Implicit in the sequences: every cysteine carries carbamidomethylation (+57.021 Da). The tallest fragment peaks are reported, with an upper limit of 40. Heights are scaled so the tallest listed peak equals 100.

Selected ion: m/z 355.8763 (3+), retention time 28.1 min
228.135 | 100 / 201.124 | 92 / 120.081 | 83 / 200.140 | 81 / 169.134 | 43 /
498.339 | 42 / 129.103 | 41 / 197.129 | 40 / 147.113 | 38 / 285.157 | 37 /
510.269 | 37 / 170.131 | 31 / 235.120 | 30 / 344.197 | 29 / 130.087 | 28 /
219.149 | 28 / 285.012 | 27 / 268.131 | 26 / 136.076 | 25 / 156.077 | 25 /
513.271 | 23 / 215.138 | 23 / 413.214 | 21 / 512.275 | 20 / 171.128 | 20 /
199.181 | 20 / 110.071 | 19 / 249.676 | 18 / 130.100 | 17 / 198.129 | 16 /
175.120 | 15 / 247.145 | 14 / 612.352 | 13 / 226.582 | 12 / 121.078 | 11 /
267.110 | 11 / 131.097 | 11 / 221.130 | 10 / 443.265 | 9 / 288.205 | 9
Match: PVFVIPHEK (confidence 0.99)
Modifications: none | Elemental formula: C52H80N12O12 | Precursor mass error: +4.9 ppm | Neutral mass: 1064.607 Da | Stretches of unproven order: P1-V2, H7-E8
Peaks accounted for: 110.071 is imm. H | 120.081 is imm. F | 129.103 is y1-18 | 130.087 is y1-17 | 147.113 is y1 | 169.134 is a2 | 197.129 is b2 | 344.197 is b3 | 413.214 is y3 | 443.265 is b4 | 510.269 is y4

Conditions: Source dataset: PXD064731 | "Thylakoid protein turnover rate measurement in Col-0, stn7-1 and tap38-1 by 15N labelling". The sample material stems from Arabidopsis thaliana. Recorded for this sample: strain: Col-0; genotype: wild type; treatment: 15N metabolic labelling. Cleaved with trypsin. Spectra were recorded on Orbitrap Exploris 240 using HCD fragmentation.